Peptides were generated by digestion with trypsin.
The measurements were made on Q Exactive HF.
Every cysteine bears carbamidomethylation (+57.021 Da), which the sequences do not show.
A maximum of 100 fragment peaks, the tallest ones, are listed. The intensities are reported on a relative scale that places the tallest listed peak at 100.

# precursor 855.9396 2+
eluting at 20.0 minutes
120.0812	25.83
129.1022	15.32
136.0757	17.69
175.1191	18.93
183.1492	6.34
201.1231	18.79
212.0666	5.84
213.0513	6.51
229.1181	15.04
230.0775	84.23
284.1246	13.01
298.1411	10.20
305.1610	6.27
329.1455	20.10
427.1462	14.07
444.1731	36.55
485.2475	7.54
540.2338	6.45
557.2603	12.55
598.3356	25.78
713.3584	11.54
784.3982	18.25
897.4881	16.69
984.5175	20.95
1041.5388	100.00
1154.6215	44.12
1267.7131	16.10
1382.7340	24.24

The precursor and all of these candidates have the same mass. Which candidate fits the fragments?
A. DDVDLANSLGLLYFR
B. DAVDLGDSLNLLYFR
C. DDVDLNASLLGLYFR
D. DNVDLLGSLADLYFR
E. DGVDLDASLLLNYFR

D = DNVDLLGSLADLYFR. b and y ions that find a matching peak: 3 for A, 4 for B, 3 for C, 15 for D and 2 for E.

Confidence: 99%
Peak identities:
- 175.1191: y1
- 485.2475: y3
- 598.3356: y4
- 713.3584: y5
- 784.3982: y6
- 897.4881: y7
- 984.5175: y8
- 1041.5388: y9
- 1154.6215: y10
- 1267.7131: y11
- 1382.7340: y12
- 230.0775: b2
- 329.1455: b3
- 444.1731: b4
- 557.2603: b5
- 305.1610: y2-NH3
- 212.0666: b2-H2O
- 213.0513: b2-NH3
- 427.1462: b4-NH3
- 540.2338: b5-NH3
- 201.1231: internal SL
- 229.1181: internal DL
- 120.0812: Imm-F
- 136.0757: Imm-Y